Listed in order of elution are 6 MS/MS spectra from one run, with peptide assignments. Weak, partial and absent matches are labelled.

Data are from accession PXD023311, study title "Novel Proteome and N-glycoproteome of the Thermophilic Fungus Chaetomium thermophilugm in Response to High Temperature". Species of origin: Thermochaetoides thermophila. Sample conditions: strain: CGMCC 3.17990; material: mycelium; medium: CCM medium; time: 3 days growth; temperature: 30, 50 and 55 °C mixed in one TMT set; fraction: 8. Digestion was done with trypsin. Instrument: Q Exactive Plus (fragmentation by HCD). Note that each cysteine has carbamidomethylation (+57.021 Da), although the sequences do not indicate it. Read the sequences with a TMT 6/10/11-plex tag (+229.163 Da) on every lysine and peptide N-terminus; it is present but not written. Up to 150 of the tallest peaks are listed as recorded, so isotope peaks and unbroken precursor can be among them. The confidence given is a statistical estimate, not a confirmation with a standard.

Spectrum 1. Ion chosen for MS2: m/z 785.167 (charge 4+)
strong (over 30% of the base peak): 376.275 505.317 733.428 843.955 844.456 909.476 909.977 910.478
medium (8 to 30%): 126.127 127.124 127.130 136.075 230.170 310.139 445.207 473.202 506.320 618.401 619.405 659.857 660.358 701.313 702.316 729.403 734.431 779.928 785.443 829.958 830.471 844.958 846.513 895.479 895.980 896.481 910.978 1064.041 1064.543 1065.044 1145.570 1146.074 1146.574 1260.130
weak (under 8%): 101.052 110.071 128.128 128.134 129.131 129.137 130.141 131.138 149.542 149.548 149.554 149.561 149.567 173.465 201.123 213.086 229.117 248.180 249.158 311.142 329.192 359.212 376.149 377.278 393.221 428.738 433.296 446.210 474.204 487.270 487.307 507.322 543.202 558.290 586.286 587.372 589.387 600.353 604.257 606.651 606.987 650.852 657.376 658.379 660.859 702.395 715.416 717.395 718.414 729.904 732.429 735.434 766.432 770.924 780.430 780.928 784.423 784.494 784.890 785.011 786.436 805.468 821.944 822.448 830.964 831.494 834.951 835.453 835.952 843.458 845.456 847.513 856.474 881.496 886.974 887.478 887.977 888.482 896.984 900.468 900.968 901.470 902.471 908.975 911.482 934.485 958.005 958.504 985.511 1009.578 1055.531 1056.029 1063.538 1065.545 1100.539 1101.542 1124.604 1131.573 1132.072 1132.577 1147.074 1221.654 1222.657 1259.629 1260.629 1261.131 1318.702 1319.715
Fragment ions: b12(2+) at 909.476 | b12(2+) isotope at 909.977 | b11(2+) at 843.955 | y4 at 733.428 | b11(2+) isotope at 844.456 | y2 at 505.317 | b12(2+) 2nd isotope at 910.478 | y1 at 376.275 | internal PPDYID at 701.313 | b15(2+) isotope at 1064.543 | y3 at 618.401 | b15(2+) at 1064.041 | y9(2+) at 659.857 | b11(2+) 2nd isotope at 844.958 | y4 isotope at 734.431 | b12(2+) 3rd isotope at 910.978 | internal PPD at 310.139 | b15(2+) 2nd isotope at 1065.044 | y9(2+) isotope at 660.358 | b16(2+) isotope at 1146.074 | internal PPDY at 473.202 | y2 isotope at 506.320 | cleaved tag at 230.170 | b9(2+) at 729.403 | b16(2+) at 1145.570 | immonium Y at 136.075 | y5 at 846.513 | reporter ion at 126.127 | reporter ion at 127.130 | b10(2+) at 779.928 | internal PPDYID isotope at 702.316 | b16(2+) 2nd isotope at 1146.574 | b18(2+) isotope at 1260.130 | y3 isotope at 619.405 | reporter ion at 127.124 | b3 at 600.353 | b11(2+) 3rd isotope at 845.456 | b10(2+) isotope at 780.430 | b11-H2O(2+) at 834.951 | b18(2+) at 1259.629 | b15(2+) 3rd isotope at 1065.545 | b11-H2O(2+) isotope at 835.453 | b2 at 487.270 | b8 at 1100.539 | b12-NH3(2+) at 900.968 | b4 at 657.376 | y8 at 1221.654 | internal ID-CO at 201.123 | reporter ion at 130.141 | b18(2+) 2nd isotope at 1260.629 | reporter ion at 129.137 | internal PPDYI at 586.286 | b9(2+) isotope at 729.904 | y9(2+) 2nd isotope at 660.859 | reporter ion at 131.138 | reporter ion at 128.134 | reporter ion at 129.131 | reporter ion at 128.128 | internal KTQM at 718.414 | b6 at 856.474 | y1 isotope at 377.278 | y8 isotope at 1222.657 | y4 2nd isotope at 735.434 | y9 at 1318.702 | y9 isotope at 1319.715 | b8 isotope at 1101.542 | y6 at 1009.578 | b16(2+) 3rd isotope at 1147.074 | b12-NH3(2+) isotope at 901.470 | internal PDY at 376.149 | internal PPDY isotope at 474.204 | y4-H2O at 715.416 | y5 isotope at 847.513 | b11-H2O(2+) 2nd isotope at 835.952 | internal PD at 213.086 | b12-H2O(2+) at 900.468 | y2-H2O at 487.307 | b15-NH3(2+) isotope at 1056.029 | b10(2+) 2nd isotope at 780.928 | internal PPD isotope at 311.142 | y7 at 1124.604 | internal DKTQ at 702.395 | b1 at 359.212 | b18(2+) 3rd isotope at 1261.131 | internal PDYID at 604.257 | b7 at 985.511 | internal KTQ at 587.372 | internal ID at 229.117 | b10-H2O(2+) at 770.924 | b4 isotope at 658.379 | y9-H2O(2+) at 650.852 | b13(2+) at 958.005 | b13(2+) isotope at 958.504 | b15-NH3(2+) at 1055.531 | y2 2nd isotope at 507.322
Rank 1: EQLGQAEDKTQMPPDYIDLEK as its M+2 isotope, very high, 99%
Mods: only the fixed ones
Calculated monoisotopic mass: 3134.6414 Da

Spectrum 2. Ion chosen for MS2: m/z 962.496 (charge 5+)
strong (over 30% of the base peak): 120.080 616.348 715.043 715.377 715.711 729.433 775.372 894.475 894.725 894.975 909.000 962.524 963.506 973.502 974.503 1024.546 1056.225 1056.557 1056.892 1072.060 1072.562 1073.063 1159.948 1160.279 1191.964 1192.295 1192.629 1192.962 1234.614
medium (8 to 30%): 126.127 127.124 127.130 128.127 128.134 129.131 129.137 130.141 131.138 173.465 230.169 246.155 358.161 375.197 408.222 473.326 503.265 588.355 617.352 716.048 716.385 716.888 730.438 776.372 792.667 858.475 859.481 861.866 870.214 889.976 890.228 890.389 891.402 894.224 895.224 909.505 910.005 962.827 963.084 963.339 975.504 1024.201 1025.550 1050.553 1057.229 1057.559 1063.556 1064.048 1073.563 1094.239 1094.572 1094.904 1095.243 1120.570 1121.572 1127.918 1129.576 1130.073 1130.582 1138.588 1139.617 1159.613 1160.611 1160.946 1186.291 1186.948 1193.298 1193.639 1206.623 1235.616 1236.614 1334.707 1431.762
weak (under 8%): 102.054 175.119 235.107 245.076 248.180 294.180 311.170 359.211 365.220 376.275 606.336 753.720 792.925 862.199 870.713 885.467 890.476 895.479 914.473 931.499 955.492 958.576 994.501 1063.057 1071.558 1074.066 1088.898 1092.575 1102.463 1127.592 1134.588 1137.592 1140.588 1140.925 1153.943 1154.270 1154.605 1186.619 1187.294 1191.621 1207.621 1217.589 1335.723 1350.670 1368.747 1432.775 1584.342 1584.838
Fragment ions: b7 at 973.502 | y14(2+) isotope at 1072.562 | y14(2+) at 1072.060 | b4 at 616.348 | b9 at 1234.614 | y21(3+) isotope at 1056.557 | immonium F at 120.080 | b7 isotope at 974.503 | b5 at 729.433 | y24(3+) isotope at 1160.279 | y14(3+) isotope at 715.377 | y24(3+) at 1159.948 | y14(2+) 2nd isotope at 1073.063 | y21(3+) 2nd isotope at 1056.892 | y14(3+) at 715.043 | y11(2+) at 909.000 | y21(3+) at 1056.225 | y6 at 775.372 | y14(3+) 2nd isotope at 715.711 | b9 isotope at 1235.616 | y11(2+) isotope at 909.505 | y24(3+) 2nd isotope at 1160.611 | cleaved tag at 230.169 | b6 at 858.475 | y21(3+) 3rd isotope at 1057.229 | y14(2+) 3rd isotope at 1073.563 | b8 at 1120.570 | y3 at 375.197 | reporter ion at 130.141 | reporter ion at 131.138 | reporter ion at 129.137 | b8 isotope at 1121.572 | b4 isotope at 617.352 | internal NPPV at 408.222 | y2 at 246.155 | y11(2+) 2nd isotope at 910.005 | b5 isotope at 730.438 | y15(2+) isotope at 1130.073 | b7 2nd isotope at 975.504 | reporter ion at 127.130 | y24(3+) 3rd isotope at 1160.946 | y6 isotope at 776.372 | b6 isotope at 859.481 | b3 at 503.265 | reporter ion at 128.134 | reporter ion at 128.127 | reporter ion at 129.131 | reporter ion at 127.124 | y14-NH3(2+) at 1063.556 | b9 2nd isotope at 1236.614 | reporter ion at 126.127 | a9 at 1206.623 | y14(3+) 3rd isotope at 716.048 | internal LED at 358.161 | y15(2+) at 1129.576 | y15(2+) 2nd isotope at 1130.582 | a4 at 588.355 | y23(3+) isotope at 1127.918 | y1 at 175.119 | y11(3+) at 606.336 | b9-NH3 at 1217.589 | y23(3+) at 1127.592 | y14-H2O(2+) at 1063.057 | internal ED at 245.076 | immonium E at 102.054 | b1 at 359.211 | a9 isotope at 1207.621 | b7-H2O at 955.492 | a8 at 1092.575 | internal PPV at 294.180
Rank 1: EGSLLEDFNPPVN[Deamidated]PPKEIDDPNDKKPDDWVDEAR, moderate, 65%; alternatively EGSLLEDFNPPVNPPKEIDDPNDKKPDDWVDEAR as its M+1 isotope, very low, 15%
The 1 Da shift has two readings: isotope or deamidation.

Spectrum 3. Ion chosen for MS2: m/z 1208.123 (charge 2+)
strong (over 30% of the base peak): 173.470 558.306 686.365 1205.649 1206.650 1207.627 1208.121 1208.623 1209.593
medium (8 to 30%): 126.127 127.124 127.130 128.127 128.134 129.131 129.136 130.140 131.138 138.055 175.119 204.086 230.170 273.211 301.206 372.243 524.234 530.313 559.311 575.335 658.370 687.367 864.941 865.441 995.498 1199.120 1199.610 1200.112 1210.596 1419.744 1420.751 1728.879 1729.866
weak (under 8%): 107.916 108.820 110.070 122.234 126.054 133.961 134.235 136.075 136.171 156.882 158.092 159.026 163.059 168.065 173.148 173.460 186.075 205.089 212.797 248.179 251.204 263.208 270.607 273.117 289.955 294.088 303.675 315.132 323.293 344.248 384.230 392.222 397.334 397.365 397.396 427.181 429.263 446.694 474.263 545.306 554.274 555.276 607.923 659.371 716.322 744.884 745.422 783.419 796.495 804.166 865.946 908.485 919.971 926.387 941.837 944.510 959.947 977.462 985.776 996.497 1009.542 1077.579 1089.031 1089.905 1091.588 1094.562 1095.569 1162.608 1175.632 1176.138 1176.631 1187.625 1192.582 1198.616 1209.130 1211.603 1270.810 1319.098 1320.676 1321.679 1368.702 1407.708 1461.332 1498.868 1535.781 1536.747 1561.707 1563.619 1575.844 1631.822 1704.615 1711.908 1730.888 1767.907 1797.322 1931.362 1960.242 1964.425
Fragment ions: y11 at 1205.649 | parent(2+) isotope at 1208.121 | parent(2+) 2nd isotope at 1208.623 | b5 at 686.365 | parent(2+) at 1207.627 | y11 isotope at 1206.650 | b4 at 558.306 | y1 at 175.119 | b5 isotope at 687.367 | a5 at 658.370 | cleaved tag at 230.170 | b8 at 995.498 | b1 at 301.206 | y16(2+) at 864.941 | reporter ion at 128.134 | reporter ion at 127.130 | y16(2+) isotope at 865.441 | b2 at 372.243 | y13 at 1419.744 | reporter ion at 128.127 | reporter ion at 129.131 | a4 at 530.313 | parent-H2O(2+) isotope at 1199.120 | internal PPDVD at 524.234 | y16 at 1728.879 | reporter ion at 131.138 | reporter ion at 127.124 | reporter ion at 129.136 | y13 isotope at 1420.751 | b4 isotope at 559.311 | a1 at 273.211 | reporter ion at 130.140 | reporter ion at 126.127 | b6 at 783.419 | b9 at 1094.562 | b3 at 429.263 | a2 at 344.248 | y12 isotope at 1321.679 | y8 at 908.485 | a5 isotope at 659.371 | y7 at 745.422 | b9 isotope at 1095.569 | parent(2+) 3rd isotope at 1209.130 | y15 at 1631.822 | y16(2+) 2nd isotope at 865.946 | y12 at 1320.676 | parent-H2O(2+) at 1198.616 | b8 isotope at 996.497 | immonium Y at 136.075 | y4 at 474.263 | y1-NH3 at 158.092 | y5 at 545.306 | y2-NH3 at 273.117 | internal PDVD at 427.181 | y17-H2O(2+) at 919.971 | internal GEQ at 315.132
Rank 1: AAGEQPPDVDPTVYSLAAIDR as its M+1 isotope, very high, 99%
Mods: only the fixed ones
Calculated monoisotopic mass: 2413.2328 Da

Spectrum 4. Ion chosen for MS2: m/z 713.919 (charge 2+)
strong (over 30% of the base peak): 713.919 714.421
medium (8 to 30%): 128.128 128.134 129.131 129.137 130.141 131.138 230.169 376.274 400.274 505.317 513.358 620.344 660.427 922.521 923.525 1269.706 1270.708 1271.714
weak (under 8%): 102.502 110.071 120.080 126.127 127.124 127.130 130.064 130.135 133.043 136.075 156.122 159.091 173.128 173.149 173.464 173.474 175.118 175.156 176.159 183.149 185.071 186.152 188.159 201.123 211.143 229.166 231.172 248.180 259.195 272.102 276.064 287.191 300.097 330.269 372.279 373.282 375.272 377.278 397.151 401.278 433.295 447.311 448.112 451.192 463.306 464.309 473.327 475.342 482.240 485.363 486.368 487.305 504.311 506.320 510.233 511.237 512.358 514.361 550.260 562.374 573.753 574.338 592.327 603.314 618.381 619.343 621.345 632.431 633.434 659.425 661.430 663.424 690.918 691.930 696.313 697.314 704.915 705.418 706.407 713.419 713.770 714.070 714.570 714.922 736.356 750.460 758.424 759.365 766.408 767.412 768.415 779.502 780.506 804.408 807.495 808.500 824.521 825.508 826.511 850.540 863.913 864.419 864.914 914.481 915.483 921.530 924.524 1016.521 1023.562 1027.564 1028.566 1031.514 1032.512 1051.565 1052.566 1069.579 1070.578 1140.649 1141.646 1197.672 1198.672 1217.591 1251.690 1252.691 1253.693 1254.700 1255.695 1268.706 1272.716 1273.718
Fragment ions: parent(2+) at 713.919 | parent(2+) isotope at 714.421 | y2 at 505.317 | b6 at 922.521 | reporter ion at 128.134 | cleaved tag at 230.169 | reporter ion at 128.128 | b3 at 513.358 | reporter ion at 129.137 | y3 at 620.344 | reporter ion at 129.131 | b2 at 400.274 | b4 at 660.427 | y1 at 376.274 | b6 isotope at 923.525 | reporter ion at 130.141 | reporter ion at 131.138 | y4 at 767.412 | reporter ion at 127.124 | reporter ion at 127.130 | y5 at 914.481 | b5 at 807.495 | reporter ion at 126.127 | y6 at 1027.564 | a2 at 372.279 | b1 at 287.191 | y2 isotope at 506.320 | parent(2+) 2nd isotope at 714.922 | b7 at 1051.565 | b4 isotope at 661.430 | y5 isotope at 915.483 | a4 at 632.431 | y3 isotope at 621.345 | y6 isotope at 1028.566 | y4 isotope at 768.415 | a5 at 779.502 | b3 isotope at 514.361 | a3 at 485.363 | b5 isotope at 808.500 | immonium F at 120.080 | y1 isotope at 377.278 | y2-H2O at 487.305 | parent-H2O(2+) isotope at 705.418 | parent-H2O(2+) at 704.915 | b7 isotope at 1052.566 | y7 at 1140.649 | b2 isotope at 401.278 | a5 isotope at 780.506 | reporter ion at 130.135 | y3-NH3 at 603.314 | a1 at 259.195 | cleaved tag isotope at 231.172 | a4 isotope at 633.434 | y7 isotope at 1141.646 | a7 at 1023.562 | a2 isotope at 373.282 | a3 isotope at 486.368 | b6 2nd isotope at 924.524
Rank 1: GLLFFN[Deamidated]EK, very high, 99%
Mods: deamidation on N6
Calculated monoisotopic mass: 1425.8273 Da

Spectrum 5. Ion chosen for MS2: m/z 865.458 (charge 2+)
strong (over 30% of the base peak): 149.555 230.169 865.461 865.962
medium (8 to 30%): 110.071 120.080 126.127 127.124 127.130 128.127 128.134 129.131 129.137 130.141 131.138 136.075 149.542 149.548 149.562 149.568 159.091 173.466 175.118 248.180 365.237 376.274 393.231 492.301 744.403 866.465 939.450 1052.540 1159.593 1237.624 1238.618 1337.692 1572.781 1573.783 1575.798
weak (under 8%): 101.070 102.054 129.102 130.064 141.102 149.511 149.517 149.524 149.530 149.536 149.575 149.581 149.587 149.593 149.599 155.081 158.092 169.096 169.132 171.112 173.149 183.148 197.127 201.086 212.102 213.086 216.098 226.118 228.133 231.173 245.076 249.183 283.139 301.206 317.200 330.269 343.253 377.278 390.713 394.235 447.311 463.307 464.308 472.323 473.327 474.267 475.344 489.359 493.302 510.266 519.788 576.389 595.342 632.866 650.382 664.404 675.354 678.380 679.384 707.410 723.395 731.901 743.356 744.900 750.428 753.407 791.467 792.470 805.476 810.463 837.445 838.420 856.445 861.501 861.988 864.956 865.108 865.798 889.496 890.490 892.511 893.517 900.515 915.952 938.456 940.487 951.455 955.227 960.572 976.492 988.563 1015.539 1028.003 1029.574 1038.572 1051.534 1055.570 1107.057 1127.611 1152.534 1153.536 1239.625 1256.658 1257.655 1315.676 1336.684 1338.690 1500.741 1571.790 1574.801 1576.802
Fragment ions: parent(2+) isotope at 865.461 | parent(2+) 2nd isotope at 865.962 | cleaved tag at 230.169 | reporter ion at 129.137 | reporter ion at 127.130 | reporter ion at 128.127 | reporter ion at 126.127 | reporter ion at 128.134 | reporter ion at 131.138 | reporter ion at 130.141 | reporter ion at 129.131 | reporter ion at 127.124 | parent(2+) 3rd isotope at 866.465 | y1 at 175.118 | immonium Y at 136.075 | y10 isotope at 1238.618 | b1 at 393.231 | b2 at 492.301 | immonium W at 159.091 | y9 isotope at 1052.540 | y10 at 1237.624 | a1 at 365.237 | y11 isotope at 1337.692 | b3 at 678.380 | b5 at 892.511 | b1 isotope at 394.235 | y4 at 474.267 | y10 2nd isotope at 1239.625 | y8 at 938.456 | b4 isotope at 792.470 | y9 at 1051.534 | a2 at 464.308 | cleaved tag isotope at 231.173 | parent-NH3(2+) at 856.445 | b3 isotope at 679.384 | b5 isotope at 893.517 | immonium E at 102.054 | b2 isotope at 493.302 | y11 2nd isotope at 1338.690 | parent(2+) at 864.956 | y11 at 1336.684 | b4 at 791.467 | b6 at 1055.570 | a3 at 650.382 | y1-NH3 at 158.092
Rank 1: YVWITYAEVAER as its M+1 isotope, very high, 99%
Mods: only the fixed ones
Calculated monoisotopic mass: 1727.9086 Da

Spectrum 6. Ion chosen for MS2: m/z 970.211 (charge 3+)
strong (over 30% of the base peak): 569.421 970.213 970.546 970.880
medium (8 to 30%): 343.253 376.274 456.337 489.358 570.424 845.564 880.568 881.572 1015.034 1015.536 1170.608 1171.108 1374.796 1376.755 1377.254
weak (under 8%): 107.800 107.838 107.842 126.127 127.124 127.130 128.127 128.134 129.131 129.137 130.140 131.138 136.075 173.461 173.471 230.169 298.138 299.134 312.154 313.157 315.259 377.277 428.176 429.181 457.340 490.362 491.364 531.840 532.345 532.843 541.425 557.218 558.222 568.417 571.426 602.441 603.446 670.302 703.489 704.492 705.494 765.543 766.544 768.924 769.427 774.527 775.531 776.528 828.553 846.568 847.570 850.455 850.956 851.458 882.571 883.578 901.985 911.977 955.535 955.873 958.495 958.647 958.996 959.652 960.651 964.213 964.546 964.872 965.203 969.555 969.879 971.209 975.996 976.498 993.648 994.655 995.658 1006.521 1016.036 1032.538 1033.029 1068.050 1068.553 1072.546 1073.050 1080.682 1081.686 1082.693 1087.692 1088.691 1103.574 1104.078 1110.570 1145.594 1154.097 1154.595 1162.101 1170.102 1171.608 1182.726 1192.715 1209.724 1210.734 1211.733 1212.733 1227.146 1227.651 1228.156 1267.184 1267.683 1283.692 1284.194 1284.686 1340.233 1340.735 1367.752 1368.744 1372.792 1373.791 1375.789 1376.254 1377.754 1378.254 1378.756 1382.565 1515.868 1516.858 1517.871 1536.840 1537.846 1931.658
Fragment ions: parent(3+) isotope at 970.546 | parent(3+) at 970.213 | parent(3+) 2nd isotope at 970.880 | b3 at 569.421 | y19(2+) at 1170.608 | y19(2+) isotope at 1171.108 | b2 at 456.337 | b3 isotope at 570.424 | y1 at 376.274 | y2 at 489.358 | y16(2+) at 1015.034 | b6 at 880.568 | y6 at 845.564 | y16(2+) isotope at 1015.536 | b1 at 343.253 | b6 isotope at 881.572 | y19(2+) 2nd isotope at 1171.608 | cleaved tag at 230.169 | y6 isotope at 846.568 | y5 at 774.527 | y4 at 703.489 | y21(2+) isotope at 1284.194 | y13(2+) at 850.455 | b9 isotope at 1210.734 | y5 isotope at 775.531 | b9 2nd isotope at 1211.733 | y21(2+) at 1283.692 | y4 isotope at 704.492 | y20(2+) isotope at 1227.651 | y3 at 602.441 | reporter ion at 127.130 | y2 isotope at 490.362 | reporter ion at 127.124 | reporter ion at 128.134 | internal PVD at 312.154 | parent-H2O(3+) isotope at 964.546 | b2 isotope at 457.340 | b9 at 1209.724 | parent(3+) 3rd isotope at 971.209 | reporter ion at 129.137 | parent-H2O(3+) 2nd isotope at 964.872 | reporter ion at 128.127 | reporter ion at 129.131 | b6 2nd isotope at 882.571 | b10 at 1372.792 | immonium Y at 136.075 | y13(2+) isotope at 850.956 | y6 2nd isotope at 847.570 | y12 at 1536.840 | y1 isotope at 377.277 | y20(2+) at 1227.146 | y12(2+) at 768.924 | y7 at 958.647 | parent-H2O(3+) at 964.213 | b5 at 765.543 | y7 isotope at 959.652 | reporter ion at 131.138 | reporter ion at 126.127 | a3 at 541.425 | b5 isotope at 766.544 | reporter ion at 130.140 | y8 isotope at 1088.691 | b3 2nd isotope at 571.426 | y7 2nd isotope at 960.651 | y21(2+) 2nd isotope at 1284.686 | y3 isotope at 603.446 | b7 at 993.648 | y8 at 1087.692 | y5 2nd isotope at 776.528 | y4 2nd isotope at 705.494 | a1 at 315.259 | b9 3rd isotope at 1212.733 | b8 isotope at 1081.686 | y20(2+) 2nd isotope at 1228.156 | y19-NH3(2+) at 1162.101 | y2 2nd isotope at 491.364 | y12 isotope at 1537.846 | parent-H2O(3+) 3rd isotope at 965.203 | y17(2+) isotope at 1073.050 | b6 3rd isotope at 883.578 | y12(2+) isotope at 769.427 | y17(2+) at 1072.546 | internal PSN at 299.134 | b8 at 1080.682 | y16(2+) 2nd isotope at 1016.036 | y15(2+) at 958.495 | y16-NH3(2+) at 1006.521 | y15(2+) isotope at 958.996 | b8 2nd isotope at 1082.693 | internal PVD isotope at 313.157 | y13(2+) 2nd isotope at 851.458
Rank 1: LLIPVDLSEYPSNEEIAATLLK with a sodium ion in place of a proton (+21.982 Da) (unlocalised), high, 90%